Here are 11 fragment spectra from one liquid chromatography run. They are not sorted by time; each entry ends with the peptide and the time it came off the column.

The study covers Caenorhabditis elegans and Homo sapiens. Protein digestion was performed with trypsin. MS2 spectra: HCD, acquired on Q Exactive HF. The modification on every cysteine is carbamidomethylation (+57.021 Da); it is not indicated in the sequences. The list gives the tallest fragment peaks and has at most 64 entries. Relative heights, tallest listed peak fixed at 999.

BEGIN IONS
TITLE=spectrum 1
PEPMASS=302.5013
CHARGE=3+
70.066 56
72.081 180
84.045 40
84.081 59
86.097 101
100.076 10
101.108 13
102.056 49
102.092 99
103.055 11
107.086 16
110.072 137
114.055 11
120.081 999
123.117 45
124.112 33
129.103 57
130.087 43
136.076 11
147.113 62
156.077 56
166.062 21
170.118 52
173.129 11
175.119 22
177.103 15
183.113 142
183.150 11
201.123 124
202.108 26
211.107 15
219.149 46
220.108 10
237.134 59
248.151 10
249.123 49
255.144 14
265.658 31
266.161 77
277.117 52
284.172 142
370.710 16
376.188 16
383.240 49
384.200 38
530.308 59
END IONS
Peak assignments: 72.08: immonium V; 84.05: immonium E-18; 84.08: immonium K-17; 101.11: immonium K; 102.06: immonium E; 110.07: immonium H; 120.08: immonium F; 129.10: y1-18; 130.09: y1-17; 147.11: y1; 237.13: internal VH; 249.12: a2; 265.66: y4^2; 266.16: y2-18; 277.12: b2; 284.17: y2; 370.71: y6-18^2; 376.19: b3; 383.24: y3; 384.20: internal FVH; 530.31: y4
Peptide candidates: {"FEVFVHK": 0.99}
Retention time: 61.3 min

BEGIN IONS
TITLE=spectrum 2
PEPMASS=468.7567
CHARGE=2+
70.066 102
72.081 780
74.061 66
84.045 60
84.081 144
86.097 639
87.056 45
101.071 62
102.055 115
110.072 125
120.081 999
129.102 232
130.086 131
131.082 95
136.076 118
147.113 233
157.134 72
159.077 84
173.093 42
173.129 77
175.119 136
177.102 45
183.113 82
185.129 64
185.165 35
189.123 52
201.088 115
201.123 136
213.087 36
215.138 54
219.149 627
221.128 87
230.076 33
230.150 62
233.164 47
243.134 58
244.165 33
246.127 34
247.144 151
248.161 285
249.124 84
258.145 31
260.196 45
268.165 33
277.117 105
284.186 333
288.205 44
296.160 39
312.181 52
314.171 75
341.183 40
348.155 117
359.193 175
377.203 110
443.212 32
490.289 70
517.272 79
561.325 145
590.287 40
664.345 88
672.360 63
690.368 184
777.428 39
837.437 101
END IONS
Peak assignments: 72.08: immonium V; 74.06: immonium T; 84.05: immonium E-18; 84.08: immonium K-17; 86.10: immonium L/I; 102.06: immonium E; 120.08: immonium F; 129.10: y1-18; 130.09: y1-17; 147.11: y1; 157.13: internal AI-28; 173.09: internal EA-28; 185.13: internal AI; 201.09: internal EA; 215.14: internal IE-28; 219.15: a2; 230.15: y2-18; 243.13: internal IE; 247.14: b2; 248.16: y2; 249.12: internal FE-28; 277.12: internal FE; 296.16: internal EAI-18; 314.17: internal EAI; 348.16: internal FEA; 359.19: y3-18; 377.20: y3; 443.21: internal EAIE; 490.29: y4; 561.33: y5; 672.36: y6-18; 690.37: y6; 837.44: y7
Peptide candidates: {"VFEAIETK": 0.99}
Retention time: 58.1 min

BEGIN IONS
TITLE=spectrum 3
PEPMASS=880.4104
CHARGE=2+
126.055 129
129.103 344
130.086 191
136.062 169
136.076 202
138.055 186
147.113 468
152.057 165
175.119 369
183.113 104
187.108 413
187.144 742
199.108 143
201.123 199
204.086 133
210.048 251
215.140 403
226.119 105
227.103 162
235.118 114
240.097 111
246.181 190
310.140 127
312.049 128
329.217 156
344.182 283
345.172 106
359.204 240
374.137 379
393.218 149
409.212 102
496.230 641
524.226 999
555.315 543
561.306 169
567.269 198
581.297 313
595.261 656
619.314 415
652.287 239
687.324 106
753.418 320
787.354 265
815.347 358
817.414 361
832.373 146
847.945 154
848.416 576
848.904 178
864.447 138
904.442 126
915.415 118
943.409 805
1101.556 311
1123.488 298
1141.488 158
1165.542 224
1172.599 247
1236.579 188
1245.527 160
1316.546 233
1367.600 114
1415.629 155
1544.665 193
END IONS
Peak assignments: 129.10: y1-18; 130.09: y1-17; 136.08: immonium Y; 147.11: y1; 240.10: b2; 246.18: y2; 329.22: y3-64; 374.14: internal PEM[+15.9949]; 393.22: y3; 409.21: y7^2; 496.23: a4; 524.23: b4; 555.32: y5-64; 567.27: a5; 595.26: b5; 619.31: y5; 652.29: b6; 687.32: y12^2; 753.42: y7-64; 787.35: a7; 815.35: b7; 817.41: y7; 848.42: prec-64^2; 915.42: a8; 943.41: b8; 1101.56: y10-64; 1123.49: b10-18; 1165.54: y10; 1172.60: y11-64; 1236.58: y11; 1367.60: b12
Peptide candidates: {"[-17.0265]-QQFHAGYQPTPEM[+15.9949]VK": 0.99}
Retention time: 76.3 min

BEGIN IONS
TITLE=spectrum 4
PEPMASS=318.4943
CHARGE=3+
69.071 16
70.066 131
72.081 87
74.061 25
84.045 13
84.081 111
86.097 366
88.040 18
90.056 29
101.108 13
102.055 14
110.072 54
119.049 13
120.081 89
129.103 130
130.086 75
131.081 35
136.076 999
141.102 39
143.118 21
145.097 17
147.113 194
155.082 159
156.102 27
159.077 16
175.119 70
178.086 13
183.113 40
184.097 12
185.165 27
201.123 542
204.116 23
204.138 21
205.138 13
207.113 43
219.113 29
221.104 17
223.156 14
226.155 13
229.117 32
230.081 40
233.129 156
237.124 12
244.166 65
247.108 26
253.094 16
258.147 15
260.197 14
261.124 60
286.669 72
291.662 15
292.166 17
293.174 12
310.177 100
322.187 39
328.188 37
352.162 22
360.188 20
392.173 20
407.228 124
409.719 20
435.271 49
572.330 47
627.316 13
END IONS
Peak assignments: 86.10: immonium L/I; 110.07: immonium H; 120.08: immonium F; 136.08: immonium Y; 175.12: y1; 207.11: a2; 286.67: y4^2; 322.19: y2; 328.19: y5-64^2; 360.19: y5^2; 435.27: y3; 572.33: y4
Peptide candidates: {"AYM[+15.9949]HIFR": 0.98}
Retention time: 37.1 min

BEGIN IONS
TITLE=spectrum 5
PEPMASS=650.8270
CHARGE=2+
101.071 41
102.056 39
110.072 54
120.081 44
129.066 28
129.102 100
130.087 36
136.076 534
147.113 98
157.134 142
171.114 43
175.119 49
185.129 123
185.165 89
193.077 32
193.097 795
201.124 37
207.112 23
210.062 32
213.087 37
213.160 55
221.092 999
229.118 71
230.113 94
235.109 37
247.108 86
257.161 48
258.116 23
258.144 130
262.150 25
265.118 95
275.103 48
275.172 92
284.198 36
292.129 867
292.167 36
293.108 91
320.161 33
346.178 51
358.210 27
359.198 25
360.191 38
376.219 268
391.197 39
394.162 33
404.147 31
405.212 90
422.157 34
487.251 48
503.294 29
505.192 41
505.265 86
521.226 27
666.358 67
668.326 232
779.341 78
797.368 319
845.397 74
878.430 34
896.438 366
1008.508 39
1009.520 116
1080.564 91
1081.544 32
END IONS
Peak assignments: 101.07: immonium Q; 102.06: immonium E; 129.10: y1-18; 130.09: y1-17; 136.08: immonium Y; 147.11: y1; 157.13: internal AL-28; 185.13: internal AL; 185.17: internal LV-28; 193.10: a2; 201.12: internal VE-28; 207.11: internal YA-28; 213.16: internal LV; 221.09: b2; 229.12: internal VE; 230.11: internal TQ; 235.11: internal YA; 257.16: y2-18; 258.14: y2-17; 275.17: y2; 284.20: internal ALV; 292.13: b3; 358.21: y3-18; 376.22: y3; 394.16: internal YET; 404.15: internal EYE-18; 405.21: b4; 422.16: internal EYE; 487.25: y4-18; 505.27: y4; 521.23: internal VEYE; 668.33: y5; 797.37: y6; 878.43: y7-18; 896.44: y7; 1009.52: y8; 1080.56: y9
Peptide candidates: {"GYALVEYETQK": 0.99}
Retention time: 77.5 min

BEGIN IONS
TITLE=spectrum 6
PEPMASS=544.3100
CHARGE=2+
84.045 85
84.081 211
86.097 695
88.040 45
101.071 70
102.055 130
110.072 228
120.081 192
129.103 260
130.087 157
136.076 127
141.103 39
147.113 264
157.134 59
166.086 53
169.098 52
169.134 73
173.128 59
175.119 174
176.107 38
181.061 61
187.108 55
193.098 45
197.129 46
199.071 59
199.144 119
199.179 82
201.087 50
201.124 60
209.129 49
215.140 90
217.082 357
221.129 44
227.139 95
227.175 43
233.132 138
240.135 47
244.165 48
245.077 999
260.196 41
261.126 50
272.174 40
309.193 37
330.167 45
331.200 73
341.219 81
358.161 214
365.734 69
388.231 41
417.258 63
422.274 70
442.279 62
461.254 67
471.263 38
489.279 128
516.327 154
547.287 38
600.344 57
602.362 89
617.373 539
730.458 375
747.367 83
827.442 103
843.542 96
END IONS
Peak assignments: 84.05: immonium E-18; 84.08: immonium K-17; 86.10: immonium L/I; 88.04: a1; 102.06: immonium E; 129.10: y1-18; 130.09: y1-17; 147.11: y1; 173.13: internal TV-28; 197.13: internal LT-18; 199.18: internal LL-28; 201.12: internal TV; 215.14: internal LT; 217.08: a2; 227.18: internal LL; 245.08: b2; 309.19: y5^2; 330.17: a3; 358.16: b3; 365.73: y6^2; 417.26: y3; 422.27: y7^2; 516.33: y4; 600.34: y5-17; 617.37: y5; 730.46: y6; 843.54: y7
Peptide candidates: {"DELLTVNRK": 0.99}
Retention time: 44.3 min

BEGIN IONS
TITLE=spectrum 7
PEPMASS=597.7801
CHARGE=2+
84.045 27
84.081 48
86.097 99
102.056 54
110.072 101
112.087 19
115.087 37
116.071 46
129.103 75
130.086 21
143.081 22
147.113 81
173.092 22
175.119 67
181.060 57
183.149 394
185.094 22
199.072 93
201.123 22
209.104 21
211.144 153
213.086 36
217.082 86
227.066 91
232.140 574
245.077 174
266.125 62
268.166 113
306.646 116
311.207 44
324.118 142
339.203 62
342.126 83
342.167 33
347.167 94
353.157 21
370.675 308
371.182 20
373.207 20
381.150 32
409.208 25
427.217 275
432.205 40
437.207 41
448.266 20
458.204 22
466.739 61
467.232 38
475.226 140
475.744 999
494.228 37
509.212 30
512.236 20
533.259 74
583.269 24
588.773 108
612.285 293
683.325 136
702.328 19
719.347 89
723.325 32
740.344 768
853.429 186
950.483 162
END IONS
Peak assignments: 84.05: immonium E-18; 86.10: immonium L/I; 102.06: a1; 110.07: immonium H; 112.09: immonium R-17; 175.12: y1; 183.15: internal PL-28; 185.09: internal DP-28; 209.10: internal AH; 211.14: internal PL; 213.09: internal DP; 217.08: a2; 227.07: b2-18; 232.14: y2; 245.08: b2; 266.13: internal HQ; 268.17: internal PLG; 306.65: y5^2; 324.12: b3-18; 339.20: internal PLGA; 342.13: b3; 342.17: y6^2; 347.17: y3; 370.68: y7^2; 381.15: internal HQD; 427.22: y8^2; 437.21: b4-18; 458.20: y4-17; 466.74: y9-18^2; 467.23: y9-17^2; 475.23: y4; 475.74: y9^2; 494.23: b5-18; 512.24: b5; 533.26: y10^2; 583.27: b6; 588.77: prec-18^2; 612.29: y5; 683.33: y6; 702.33: b7-18; 723.33: y7-17; 740.34: y7; 853.43: y8; 950.48: y9
Peptide candidates: {"EDPLGAHQDGR": 0.99}
Retention time: 24.1 min

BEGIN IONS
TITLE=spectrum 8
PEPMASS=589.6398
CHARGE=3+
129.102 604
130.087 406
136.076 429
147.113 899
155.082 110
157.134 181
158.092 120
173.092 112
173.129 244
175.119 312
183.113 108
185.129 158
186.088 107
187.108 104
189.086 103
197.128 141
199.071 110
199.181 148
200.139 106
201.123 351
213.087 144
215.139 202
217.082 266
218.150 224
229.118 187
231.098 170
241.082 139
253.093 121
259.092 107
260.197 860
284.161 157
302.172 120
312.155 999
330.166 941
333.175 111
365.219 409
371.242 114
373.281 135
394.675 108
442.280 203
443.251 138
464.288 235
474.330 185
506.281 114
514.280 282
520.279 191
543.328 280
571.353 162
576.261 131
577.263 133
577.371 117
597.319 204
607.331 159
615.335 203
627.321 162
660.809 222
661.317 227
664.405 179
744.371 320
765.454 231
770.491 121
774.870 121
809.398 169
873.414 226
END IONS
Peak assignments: 129.10: y1-18; 130.09: y1-17; 147.11: y1; 183.11: y3^2; 200.14: y2-18; 201.12: y2-17; 218.15: y2; 284.16: internal TSL-18; 302.17: internal TSL; 365.22: y3; 464.29: y4; 514.28: b4; 577.37: y5; 597.32: b5-18; 615.34: b5; 627.32: y11^2; 664.41: y6; 744.37: b6; 765.45: y7; 873.41: b7
Peptide candidates: {"M[+15.9949]RPLTEEETSLVFAK": 0.99}
Retention time: 94.8 min

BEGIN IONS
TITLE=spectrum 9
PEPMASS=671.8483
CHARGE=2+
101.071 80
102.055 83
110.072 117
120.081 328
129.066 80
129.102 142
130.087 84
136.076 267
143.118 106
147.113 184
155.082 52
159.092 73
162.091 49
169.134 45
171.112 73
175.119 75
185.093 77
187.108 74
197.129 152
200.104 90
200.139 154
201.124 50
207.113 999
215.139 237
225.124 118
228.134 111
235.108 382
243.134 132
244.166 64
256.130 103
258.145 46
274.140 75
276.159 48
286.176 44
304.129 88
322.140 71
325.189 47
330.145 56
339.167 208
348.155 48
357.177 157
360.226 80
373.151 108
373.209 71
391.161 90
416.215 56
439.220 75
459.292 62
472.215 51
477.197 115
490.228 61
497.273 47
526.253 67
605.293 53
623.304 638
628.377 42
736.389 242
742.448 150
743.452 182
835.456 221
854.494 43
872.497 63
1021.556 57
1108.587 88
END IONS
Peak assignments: 102.06: immonium E; 120.08: immonium F; 129.10: y1-18; 130.09: y1-17; 136.08: immonium Y; 147.11: y1; 185.09: internal PS; 187.11: internal SV; 207.11: a2; 235.11: b2; 256.13: internal SSV-18; 258.15: y2-18; 274.14: internal SSV; 276.16: y2; 286.18: internal SVV; 304.13: b3-18; 322.14: b3; 330.15: internal PSY-18; 348.16: internal PSY; 373.21: internal SSVV; 391.16: b4-18; 439.22: y3; 477.20: internal PSYE; 490.23: b5-18; 526.25: y4; 605.29: y5-18; 623.30: y5; 736.39: y6; 835.46: y7; 1021.56: y9; 1108.59: y10
Peptide candidates: {"SFSSVVLPSYEK": 0.99}
Probably mixed in: ELNIEPSVVNVK, charge 2, m/z 670.88; its peaks: 243.13: b2; 357.18: b3; 360.23: y3; 459.29: y4; 742.45: y7
Retention time: 104.5 min

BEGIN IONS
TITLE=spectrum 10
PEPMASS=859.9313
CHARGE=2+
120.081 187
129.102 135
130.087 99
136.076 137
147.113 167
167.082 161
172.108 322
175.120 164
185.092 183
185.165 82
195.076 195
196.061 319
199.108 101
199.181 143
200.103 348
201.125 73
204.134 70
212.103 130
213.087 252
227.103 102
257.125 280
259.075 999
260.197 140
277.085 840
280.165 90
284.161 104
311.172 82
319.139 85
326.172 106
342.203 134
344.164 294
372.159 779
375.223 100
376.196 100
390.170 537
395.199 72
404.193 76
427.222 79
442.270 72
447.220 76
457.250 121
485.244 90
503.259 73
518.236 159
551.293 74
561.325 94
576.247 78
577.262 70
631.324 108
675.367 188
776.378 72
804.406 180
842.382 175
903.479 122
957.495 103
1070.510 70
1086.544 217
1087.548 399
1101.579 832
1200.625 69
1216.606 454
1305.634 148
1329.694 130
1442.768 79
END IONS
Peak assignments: 129.10: y1-18; 130.09: y1-17; 147.11: y1; 199.11: internal PT; 201.13: internal TV; 213.09: b2-64; 259.08: b2-18; 260.20: y2; 277.09: b2; 326.17: b3-64; 342.20: internal LID; 372.16: b3-18; 375.22: y3; 390.17: b3; 427.22: internal IDPT; 485.24: b4-18; 503.26: b4; 551.29: y10^2; 561.33: y5; 675.37: y6; 804.41: y7; 903.48: y8; 1101.58: y10; 1216.61: y11; 1329.69: y12; 1442.77: y13
Peptide candidates: {"EM[+15.9949]LIDPTVENSVDLK": 0.99}
Retention time: 114.4 min

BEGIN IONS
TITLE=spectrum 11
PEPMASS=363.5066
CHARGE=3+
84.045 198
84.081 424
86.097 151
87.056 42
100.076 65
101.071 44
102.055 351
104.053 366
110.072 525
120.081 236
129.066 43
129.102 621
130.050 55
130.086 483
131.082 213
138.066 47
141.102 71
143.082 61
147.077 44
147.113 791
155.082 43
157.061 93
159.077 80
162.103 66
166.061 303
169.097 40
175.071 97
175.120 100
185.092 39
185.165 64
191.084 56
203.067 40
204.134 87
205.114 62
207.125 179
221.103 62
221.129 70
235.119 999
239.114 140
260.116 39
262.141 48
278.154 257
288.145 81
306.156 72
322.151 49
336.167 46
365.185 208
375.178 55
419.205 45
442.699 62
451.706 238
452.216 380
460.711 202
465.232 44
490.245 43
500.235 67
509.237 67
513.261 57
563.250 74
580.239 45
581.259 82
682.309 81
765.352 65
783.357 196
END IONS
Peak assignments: 84.05: immonium E-18; 84.08: immonium K-17; 102.06: immonium E; 104.05: immonium M; 110.07: immonium H; 129.10: y1-18; 130.09: y1-17; 141.10: a2; 147.08: internal SS-28; 147.11: y1; 157.06: internal SS-18; 169.10: b2; 175.07: internal SS; 207.13: internal PH-28; 221.10: internal HT-18; 235.12: internal PH; 239.11: internal HT; 278.15: y2; 288.15: b3-18; 306.16: b3; 336.17: internal PHT; 365.19: y3; 451.71: y8-18^2; 452.22: y4; 460.71: y8^2; 490.25: b5-18; 500.24: y9-18^2; 509.24: y9^2; 563.25: y5-18; 581.26: y5; 682.31: y6; 765.35: y7-18; 783.36: y7
Peptide candidates: {"APHTTESSMK": 0.99}
Retention time: 9.7 min